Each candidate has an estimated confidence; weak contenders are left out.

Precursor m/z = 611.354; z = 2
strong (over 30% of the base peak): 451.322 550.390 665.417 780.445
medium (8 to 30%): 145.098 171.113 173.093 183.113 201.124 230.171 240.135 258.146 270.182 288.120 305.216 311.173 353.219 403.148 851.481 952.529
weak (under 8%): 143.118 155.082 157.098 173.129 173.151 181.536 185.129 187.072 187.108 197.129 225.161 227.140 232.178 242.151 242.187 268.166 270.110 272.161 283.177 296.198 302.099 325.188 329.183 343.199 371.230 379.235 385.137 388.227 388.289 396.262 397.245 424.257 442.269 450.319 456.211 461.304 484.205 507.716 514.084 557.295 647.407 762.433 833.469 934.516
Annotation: y(1)+ = 451.322; y(2)+ = 550.390; y(3)+ = 665.417; y(4)+ = 780.445; y(5)+ = 851.481; y(6)+ = 952.529; b(2)+ = 171.113; b(3)+ = 270.182; b(4)+ = 371.230; b(5)+ = 442.269; b(6)+ = 557.295; y(3)-H2O+ = 647.407; y(4)-H2O+ = 762.433; y(5)-H2O+ = 833.469; y(6)-H2O+ = 934.516; b(4)-H2O+ = 353.219; b(5)-H2O+ = 424.257; a(2)+ = 143.118; a(3)+ = 242.187; int(TA-CO) = 145.098; int(TA-H2O) = 155.082; int(GV) = 157.098; int(TA) = 173.093; int(VT-CO) = 173.129; int(VT-H2O) = 183.113; int(AD) = 187.072; int(VT) = 201.124; int(GVT-H2O) = 240.135; int(GVT) = 258.146; int(TAD-H2O) = 270.110; int(VTA) = 272.161; int(TAD) = 288.120; int(ADD) = 302.099; int(GVTA) = 329.183; int(TADD) = 403.148; whole tag = 305.216
Candidate: LGVTADDVK(tmtpro)
Match confidence: 0.99
Formula: C47[13C]7H93N11[15N]2O18
Calculated monoisotopic mass: 1220.6937 Da
Matched intensity: 83%
Source protein: Malate dehydrogenase, cytoplasmic (Mdh1, P14152)
Organism: Mus musculus
Observed mass: 1220.693 Da
Residues the ladder does not order: L1-G2

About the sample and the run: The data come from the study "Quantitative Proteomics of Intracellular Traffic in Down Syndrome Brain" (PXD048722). Source organism: Mus musculus. Sample details: strain: Ts65Dn x B6C3F1 offspring; material: cerebral cortex synaptic fraction; extract: Triton-insoluble synaptic fraction. The peptides result from digestion with trypsin. Mass spectrometer: Orbitrap Fusion.